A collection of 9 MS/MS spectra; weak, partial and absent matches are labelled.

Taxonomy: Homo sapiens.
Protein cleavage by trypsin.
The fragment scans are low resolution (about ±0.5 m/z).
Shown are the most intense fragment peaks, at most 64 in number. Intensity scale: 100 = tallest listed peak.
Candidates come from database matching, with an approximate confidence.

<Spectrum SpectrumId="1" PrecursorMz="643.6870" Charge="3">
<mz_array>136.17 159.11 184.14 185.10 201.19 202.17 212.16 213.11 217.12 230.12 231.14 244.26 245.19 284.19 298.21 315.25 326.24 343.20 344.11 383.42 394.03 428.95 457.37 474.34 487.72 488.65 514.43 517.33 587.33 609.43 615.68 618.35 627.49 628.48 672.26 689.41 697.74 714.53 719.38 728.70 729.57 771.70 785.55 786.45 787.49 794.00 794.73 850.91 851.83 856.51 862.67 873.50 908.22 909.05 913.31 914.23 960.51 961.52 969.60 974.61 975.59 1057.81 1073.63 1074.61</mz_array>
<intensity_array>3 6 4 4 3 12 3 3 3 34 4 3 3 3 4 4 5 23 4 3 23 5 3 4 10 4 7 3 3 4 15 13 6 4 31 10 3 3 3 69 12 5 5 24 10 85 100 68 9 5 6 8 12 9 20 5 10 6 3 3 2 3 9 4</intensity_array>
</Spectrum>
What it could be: unassigned

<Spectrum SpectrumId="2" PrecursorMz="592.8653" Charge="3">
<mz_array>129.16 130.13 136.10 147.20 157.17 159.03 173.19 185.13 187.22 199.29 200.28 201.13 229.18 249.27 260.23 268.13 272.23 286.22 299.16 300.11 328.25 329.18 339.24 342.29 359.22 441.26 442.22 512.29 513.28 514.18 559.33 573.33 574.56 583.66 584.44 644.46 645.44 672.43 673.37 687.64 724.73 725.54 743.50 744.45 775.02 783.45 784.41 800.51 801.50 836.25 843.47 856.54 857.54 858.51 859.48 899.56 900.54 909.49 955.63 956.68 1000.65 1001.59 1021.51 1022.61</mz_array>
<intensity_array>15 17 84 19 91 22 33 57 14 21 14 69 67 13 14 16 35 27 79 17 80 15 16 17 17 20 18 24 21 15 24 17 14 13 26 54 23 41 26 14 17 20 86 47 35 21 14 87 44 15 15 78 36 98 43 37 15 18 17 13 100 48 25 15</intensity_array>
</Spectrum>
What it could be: unassigned

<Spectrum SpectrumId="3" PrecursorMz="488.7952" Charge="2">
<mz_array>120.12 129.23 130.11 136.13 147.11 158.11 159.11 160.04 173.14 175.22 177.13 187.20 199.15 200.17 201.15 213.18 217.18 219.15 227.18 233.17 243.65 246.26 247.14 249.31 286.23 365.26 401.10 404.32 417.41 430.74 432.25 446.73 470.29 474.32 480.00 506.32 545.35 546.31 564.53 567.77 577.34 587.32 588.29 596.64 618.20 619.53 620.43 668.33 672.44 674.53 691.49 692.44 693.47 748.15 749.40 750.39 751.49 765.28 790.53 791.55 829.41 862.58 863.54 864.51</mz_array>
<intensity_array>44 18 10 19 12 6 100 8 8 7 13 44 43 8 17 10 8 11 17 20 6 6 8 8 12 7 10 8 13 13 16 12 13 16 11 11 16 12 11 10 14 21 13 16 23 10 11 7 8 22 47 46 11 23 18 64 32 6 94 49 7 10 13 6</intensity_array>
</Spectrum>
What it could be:
1) SVVANFIVK 95%
Peak labels:
| m/z | ion |
|---|---|
| 120.12 | immonium F |
| 129.23 | y1-18 |
| 147.11 | y1 |
| 159.11 | a2 |
| 187.20 | b2 |
| 246.26 | y2 |
| 286.23 | b3 |
| 480.00 | precursor-18^2+ |
| 506.32 | y4 |
| 618.20 | b6 |
| 620.43 | y5 |
| 691.49 | y6 |
| 790.53 | y7 |
| 791.55 | y7 13C |

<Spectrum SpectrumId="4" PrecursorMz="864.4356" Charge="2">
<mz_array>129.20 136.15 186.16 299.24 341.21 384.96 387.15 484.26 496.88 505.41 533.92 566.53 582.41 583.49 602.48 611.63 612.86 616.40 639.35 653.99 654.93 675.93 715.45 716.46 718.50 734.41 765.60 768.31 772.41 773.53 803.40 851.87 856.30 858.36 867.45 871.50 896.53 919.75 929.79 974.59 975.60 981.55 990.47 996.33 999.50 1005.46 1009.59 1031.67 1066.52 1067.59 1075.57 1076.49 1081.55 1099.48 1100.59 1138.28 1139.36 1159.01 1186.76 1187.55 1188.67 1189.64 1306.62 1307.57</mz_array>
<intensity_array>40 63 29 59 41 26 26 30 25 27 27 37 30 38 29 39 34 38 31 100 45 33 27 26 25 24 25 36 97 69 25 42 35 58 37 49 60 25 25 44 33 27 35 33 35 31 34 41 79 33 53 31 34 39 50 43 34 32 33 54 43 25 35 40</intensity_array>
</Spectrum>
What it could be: no confident match

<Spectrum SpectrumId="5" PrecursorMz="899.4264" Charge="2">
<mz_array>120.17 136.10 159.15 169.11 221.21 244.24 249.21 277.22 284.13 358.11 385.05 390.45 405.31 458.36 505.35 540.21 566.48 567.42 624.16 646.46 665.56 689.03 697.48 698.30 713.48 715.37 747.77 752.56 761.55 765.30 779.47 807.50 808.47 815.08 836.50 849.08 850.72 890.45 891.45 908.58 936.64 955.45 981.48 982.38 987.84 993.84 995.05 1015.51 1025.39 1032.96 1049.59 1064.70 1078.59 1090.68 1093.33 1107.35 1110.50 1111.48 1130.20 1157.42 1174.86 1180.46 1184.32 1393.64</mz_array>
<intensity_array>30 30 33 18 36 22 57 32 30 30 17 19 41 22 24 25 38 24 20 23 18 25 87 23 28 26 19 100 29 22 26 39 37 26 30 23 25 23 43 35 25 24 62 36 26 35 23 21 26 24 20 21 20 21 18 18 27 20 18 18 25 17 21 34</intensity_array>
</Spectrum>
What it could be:
1) YIQPWESEFIDSQR 85%
Peak labels:
| m/z | ion |
|---|---|
| 120.17 | immonium F |
| 159.15 | immonium W |
| 249.21 | a2 |
| 277.22 | b2 |
| 405.31 | b3 |
| 505.35 | y4 |
| 697.48 | y11^2+ |
| 761.55 | y12^2+ |
| 765.30 | y6 |
| 890.45 | precursor-18^2+ |
| 981.48 | y8 |
| 982.38 | y8 13C |
| 1015.51 | b8-18 |
| 1110.50 | y9 |
| 1111.48 | y9 13C |
| 1180.46 | b9 |
| 1393.64 | y11 |

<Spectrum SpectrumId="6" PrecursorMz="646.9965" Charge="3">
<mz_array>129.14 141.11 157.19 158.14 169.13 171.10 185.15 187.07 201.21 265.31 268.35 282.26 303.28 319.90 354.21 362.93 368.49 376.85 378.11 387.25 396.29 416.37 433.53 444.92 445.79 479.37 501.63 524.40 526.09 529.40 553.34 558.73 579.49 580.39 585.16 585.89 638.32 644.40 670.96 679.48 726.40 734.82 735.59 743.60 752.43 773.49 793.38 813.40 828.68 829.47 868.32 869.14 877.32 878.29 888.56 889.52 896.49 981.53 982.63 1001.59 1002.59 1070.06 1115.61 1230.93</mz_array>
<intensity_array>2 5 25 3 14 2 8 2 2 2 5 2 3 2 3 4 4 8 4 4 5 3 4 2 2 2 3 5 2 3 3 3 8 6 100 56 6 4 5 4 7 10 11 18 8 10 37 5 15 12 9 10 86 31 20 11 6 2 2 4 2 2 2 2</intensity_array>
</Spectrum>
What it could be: unknown

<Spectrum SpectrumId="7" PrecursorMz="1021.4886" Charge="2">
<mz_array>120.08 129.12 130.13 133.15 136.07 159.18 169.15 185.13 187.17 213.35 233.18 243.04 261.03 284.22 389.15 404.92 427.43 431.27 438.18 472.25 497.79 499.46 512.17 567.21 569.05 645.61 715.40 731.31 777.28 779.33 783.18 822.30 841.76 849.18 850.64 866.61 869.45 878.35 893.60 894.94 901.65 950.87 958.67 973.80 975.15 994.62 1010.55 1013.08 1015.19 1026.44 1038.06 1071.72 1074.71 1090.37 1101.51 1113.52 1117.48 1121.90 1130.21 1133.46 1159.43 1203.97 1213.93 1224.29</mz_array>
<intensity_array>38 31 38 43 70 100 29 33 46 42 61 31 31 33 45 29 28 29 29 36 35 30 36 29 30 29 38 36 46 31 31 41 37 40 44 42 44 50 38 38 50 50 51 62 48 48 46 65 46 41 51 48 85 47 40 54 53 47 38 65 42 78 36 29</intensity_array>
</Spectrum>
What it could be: unidentified

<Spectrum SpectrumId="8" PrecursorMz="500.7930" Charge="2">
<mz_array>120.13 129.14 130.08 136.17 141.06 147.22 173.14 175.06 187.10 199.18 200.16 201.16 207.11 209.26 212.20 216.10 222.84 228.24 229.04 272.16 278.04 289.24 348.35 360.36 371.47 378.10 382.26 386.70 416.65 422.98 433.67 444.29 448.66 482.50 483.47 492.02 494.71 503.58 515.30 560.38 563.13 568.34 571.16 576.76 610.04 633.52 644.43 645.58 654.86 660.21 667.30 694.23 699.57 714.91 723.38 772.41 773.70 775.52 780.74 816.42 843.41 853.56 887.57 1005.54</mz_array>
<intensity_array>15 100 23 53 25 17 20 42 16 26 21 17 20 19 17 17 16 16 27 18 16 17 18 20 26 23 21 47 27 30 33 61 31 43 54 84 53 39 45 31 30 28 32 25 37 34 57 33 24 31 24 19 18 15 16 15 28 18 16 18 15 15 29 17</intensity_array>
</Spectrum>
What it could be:
1) IDKELINR 90%
Peak labels:
| m/z | ion |
|---|---|
| 175.06 | y1 |
| 229.04 | b2 |
| 272.16 | y2-17 |
| 289.24 | y2 |
| 386.70 | y6^2+ |
| 444.29 | y7^2+ |
| 492.02 | precursor-18^2+ |
| 515.30 | y4 |
| 644.43 | y5 |
| 772.41 | y6 |
| 887.57 | y7 |

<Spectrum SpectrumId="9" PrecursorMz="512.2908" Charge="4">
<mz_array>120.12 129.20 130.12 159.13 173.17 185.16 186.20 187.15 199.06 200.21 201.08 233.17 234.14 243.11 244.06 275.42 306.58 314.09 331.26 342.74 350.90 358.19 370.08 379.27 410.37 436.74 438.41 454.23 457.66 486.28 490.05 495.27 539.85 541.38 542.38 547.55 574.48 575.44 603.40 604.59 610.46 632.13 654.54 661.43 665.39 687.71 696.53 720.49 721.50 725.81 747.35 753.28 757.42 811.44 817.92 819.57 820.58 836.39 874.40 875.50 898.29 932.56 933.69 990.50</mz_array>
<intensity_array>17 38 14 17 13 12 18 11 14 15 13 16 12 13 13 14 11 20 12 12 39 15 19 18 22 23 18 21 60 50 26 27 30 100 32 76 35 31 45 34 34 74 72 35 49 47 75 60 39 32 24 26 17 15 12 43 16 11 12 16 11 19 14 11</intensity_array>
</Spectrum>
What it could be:
1) KVQGGALEDSQLVAGVAFKK as its M+1 isotope 90%
Peak labels:
| m/z | ion |
|---|---|
| 120.12 | immonium F |
| 129.20 | y1-18 |
| 200.21 | a2 |
| 275.42 | y2 |
| 410.37 | y8^2+ |
| 541.38 | b6 |
| 542.38 | b6 13C |
| 574.48 | y11^2+ or y5-18 |
| 632.13 | y12^2+ |
| 654.54 | b7 |
| 696.53 | y13^2+ |
| 720.49 | y7 |
| 753.28 | y14^2+ |
| 819.57 | y8 |
| 820.58 | y8 13C |
| 932.56 | y9 |
| 933.69 | y9 13C |